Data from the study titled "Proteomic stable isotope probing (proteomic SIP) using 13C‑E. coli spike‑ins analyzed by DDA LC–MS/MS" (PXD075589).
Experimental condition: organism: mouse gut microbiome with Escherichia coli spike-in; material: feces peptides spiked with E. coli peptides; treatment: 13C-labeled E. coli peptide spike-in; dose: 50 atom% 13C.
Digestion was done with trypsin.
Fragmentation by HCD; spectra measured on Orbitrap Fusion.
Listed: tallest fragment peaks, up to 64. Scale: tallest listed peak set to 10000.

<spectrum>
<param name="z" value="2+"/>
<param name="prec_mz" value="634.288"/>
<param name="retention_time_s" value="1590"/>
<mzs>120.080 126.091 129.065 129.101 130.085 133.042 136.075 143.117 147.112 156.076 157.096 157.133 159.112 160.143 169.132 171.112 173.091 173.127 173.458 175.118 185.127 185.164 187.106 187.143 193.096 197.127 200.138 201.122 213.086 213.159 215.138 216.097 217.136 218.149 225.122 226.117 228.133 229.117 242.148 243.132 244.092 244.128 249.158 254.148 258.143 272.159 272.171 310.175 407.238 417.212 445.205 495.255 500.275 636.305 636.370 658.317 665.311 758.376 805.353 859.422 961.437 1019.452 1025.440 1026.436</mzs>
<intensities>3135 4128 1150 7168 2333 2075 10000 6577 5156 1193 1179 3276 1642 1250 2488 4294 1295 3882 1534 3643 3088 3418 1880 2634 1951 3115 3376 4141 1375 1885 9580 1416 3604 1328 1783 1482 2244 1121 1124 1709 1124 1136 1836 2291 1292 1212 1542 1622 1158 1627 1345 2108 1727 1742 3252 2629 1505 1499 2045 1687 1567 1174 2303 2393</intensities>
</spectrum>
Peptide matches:
  EIGYM[Oxidation]YGQYK (99%)
Calculated monoisotopic mass: 1266.5591 Da
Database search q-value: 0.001
Precursor neutral mass: 1266.561 Da
Residues the ladder does not order: E1-I2, G3-Y4, G7-Q8
Fragment assignments:
129.101 → y1-H2O
130.085 → y1-NH3
136.075 → imm. Y
147.112 → y1
215.138 → a2
225.122 → b2-H2O
243.132 → b2
272.159 → a3
310.175 → y2
445.205 → b4-H2O
495.255 → y4
658.317 → y5
805.353 → y6
961.437 → y8-CH4SO
1025.440 → y8
1026.436 → y8 isotope